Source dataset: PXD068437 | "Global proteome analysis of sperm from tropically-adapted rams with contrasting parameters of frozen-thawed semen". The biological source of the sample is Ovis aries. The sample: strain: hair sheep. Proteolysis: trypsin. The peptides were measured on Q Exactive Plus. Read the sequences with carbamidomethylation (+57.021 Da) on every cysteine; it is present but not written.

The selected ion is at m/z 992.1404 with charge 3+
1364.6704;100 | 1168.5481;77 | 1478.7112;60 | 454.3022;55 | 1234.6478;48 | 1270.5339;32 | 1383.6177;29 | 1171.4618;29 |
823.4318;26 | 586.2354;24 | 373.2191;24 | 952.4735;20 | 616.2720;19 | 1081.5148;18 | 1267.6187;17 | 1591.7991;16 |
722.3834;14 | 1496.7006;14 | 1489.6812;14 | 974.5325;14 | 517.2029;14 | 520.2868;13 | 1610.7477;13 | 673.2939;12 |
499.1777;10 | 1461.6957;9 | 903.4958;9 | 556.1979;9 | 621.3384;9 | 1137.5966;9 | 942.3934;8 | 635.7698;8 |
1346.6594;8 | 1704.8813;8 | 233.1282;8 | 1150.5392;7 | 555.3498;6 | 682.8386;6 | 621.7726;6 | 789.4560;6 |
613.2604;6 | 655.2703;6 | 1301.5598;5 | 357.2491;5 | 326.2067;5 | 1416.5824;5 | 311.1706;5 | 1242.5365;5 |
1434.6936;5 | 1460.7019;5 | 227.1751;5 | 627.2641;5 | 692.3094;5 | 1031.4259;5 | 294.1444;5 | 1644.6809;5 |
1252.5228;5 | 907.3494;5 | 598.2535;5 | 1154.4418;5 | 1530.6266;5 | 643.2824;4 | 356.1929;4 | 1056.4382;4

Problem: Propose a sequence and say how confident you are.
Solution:
* YTHDVGPGDNDVLINPVSEETTTFPTR	very high

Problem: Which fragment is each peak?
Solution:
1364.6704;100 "y12" | 1168.5481;77 "y10" | 1478.7112;60 "y13" | 454.3022;55 "?" | 1234.6478;48 "?" | 1270.5339;32 "b12" | 1383.6177;29 "b13" | 1171.4618;29 "b11" |
823.4318;26 "y7" | 586.2354;24 "b11++" | 373.2191;24 "y3" | 952.4735;20 "y8" | 616.2720;19 "b5" | 1081.5148;18 "y9" | 1267.6187;17 "y11" | 1591.7991;16 "y14" |
722.3834;14 "y6" | 1496.7006;14 "b14" | 1489.6812;14 "?" | 974.5325;14 "?" | 517.2029;14 "b4" | 520.2868;13 "y4" | 1610.7477;13 "b15" | 673.2939;12 "b6" |
499.1777;10 "int(PGDND)" | 1461.6957;9 "y13-NH3" | 903.4958;9 "?" | 556.1979;9 "?" | 621.3384;9 "y5" | 1137.5966;9 "?" | 942.3934;8 "b9" | 635.7698;8 "b12++" |
1346.6594;8 "y12-H2O" | 1704.8813;8 "y15" | 233.1282;8 "?" | 1150.5392;7 "y10-H2O" | 555.3498;6 "?" | 682.8386;6 "y12++" | 621.7726;6 "?" | 789.4560;6 "?" |
613.2604;6 "?" | 655.2703;6 "?" | 1301.5598;5 "?" | 357.2491;5 "?" | 326.2067;5 "?" | 1416.5824;5 "?" | 311.1706;5 "y5++" | 1242.5365;5 "a12" |
1434.6936;5 "?" | 1460.7019;5 "y13-H2O" | 227.1751;5 "int(LI)" | 627.2641;5 "?" | 692.3094;5 "b13++" | 1031.4259;5 "?" | 294.1444;5 "?" | 1644.6809;5 "?" |
1252.5228;5 "b12-H2O" | 907.3494;5 "?" | 598.2535;5 "?" | 1154.4418;5 "b11-NH3" | 1530.6266;5 "?" | 643.2824;4 "?" | 356.1929;4 "y3-NH3" | 1056.4382;4 "b10"

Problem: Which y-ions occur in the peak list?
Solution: y3, y4, y5, y6, y7, y8, y9, y10, y11, y12, y13, y14 and y15.

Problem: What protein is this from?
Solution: Sperm equatorial segment protein 1 (SPESP1, A0AC11BKY4), residues 82 to 108; it is shared, with other genes numbering 1.

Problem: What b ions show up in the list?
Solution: b4, b5, b6, b9, b10, b11, b12, b13, b14 and b15.

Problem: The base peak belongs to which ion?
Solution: The ion at m/z 1364.6704 is y12, corresponding to the last 12 residues (PVSEETTTFPTR), charge 1+.